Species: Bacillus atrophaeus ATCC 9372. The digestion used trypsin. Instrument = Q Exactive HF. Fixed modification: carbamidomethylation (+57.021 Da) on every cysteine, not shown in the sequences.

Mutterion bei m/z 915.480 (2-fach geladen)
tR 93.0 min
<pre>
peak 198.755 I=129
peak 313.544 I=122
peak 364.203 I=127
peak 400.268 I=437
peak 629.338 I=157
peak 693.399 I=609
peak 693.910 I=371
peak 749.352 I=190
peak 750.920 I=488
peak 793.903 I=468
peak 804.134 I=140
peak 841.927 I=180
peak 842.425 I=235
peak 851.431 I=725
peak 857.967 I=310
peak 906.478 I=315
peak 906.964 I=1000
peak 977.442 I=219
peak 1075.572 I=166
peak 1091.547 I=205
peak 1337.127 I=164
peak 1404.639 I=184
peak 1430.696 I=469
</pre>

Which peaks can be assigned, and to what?
p-NH3(2+) 906.964; y11(2+) 693.399; y12(2+) 750.920; b12 1430.696; b13(2+) 793.903; y3 400.268; p-H2O(2+) 906.478; y14(2+) 857.967; b14(2+) 842.425; y5 629.338

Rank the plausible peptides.
DVDDLIVQFRNDRPK
Certainty: confident

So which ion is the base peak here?
What appears at m/z 906.964 is p-NH3(2+), namely the whole peptide after loss of ammonia.

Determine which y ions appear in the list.
y3, y5, y11, y12 and y14.

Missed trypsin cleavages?
Missed cleavages: 1; C-terminal to R10.